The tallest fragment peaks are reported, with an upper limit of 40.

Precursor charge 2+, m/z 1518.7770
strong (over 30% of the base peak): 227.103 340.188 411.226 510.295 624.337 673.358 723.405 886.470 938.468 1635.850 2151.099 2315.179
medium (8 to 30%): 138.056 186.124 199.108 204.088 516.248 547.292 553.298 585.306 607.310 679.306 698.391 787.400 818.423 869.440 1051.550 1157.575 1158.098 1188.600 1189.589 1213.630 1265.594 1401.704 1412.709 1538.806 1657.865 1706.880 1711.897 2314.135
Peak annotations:
y8 938.47
y9 1051.55
y13 1538.81
y14 1635.85
y14^2+ 818.42
y15 1706.88
y19 2151.10
y20 2314.14
y20^2+ 1157.58
b5 553.30
b6 624.34
b7 723.41
b8 886.47
b13 1401.70
b6-NH3 607.31
b8-NH3 869.44
a2 186.12
PT internal 199.11
PE internal 227.10
PEI internal 340.19
PEIA internal 411.23
PEIAV internal 510.30
PAFEA internal 516.25
PPQYV internal 585.31
PEIAVY internal 673.36
PPQYVL internal 698.39
Best match: NVPEIAVYPAFEAPPQYVLPTYEMAVK
Confidence: 90%
Formula: C144H214N30O40S; Calculated monoisotopic mass: 3035.5354 Da; Precursor error: +1.3 ppm; Explained intensity: 82%; Backbone bonds with an ion: 9 of 26; Organism: Homo sapiens; Precursor neutral mass: 3035.539 Da; Order taken from the database: N1-I5, P9-E12, P15-V18, P20-K27

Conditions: In terms of species, the sample is from Homo sapiens. The sample: material: cells; extract: HLA class I bound peptides (immunoprecipitation); fraction: SCX fraction 1. Note that fragmentation was by HCD.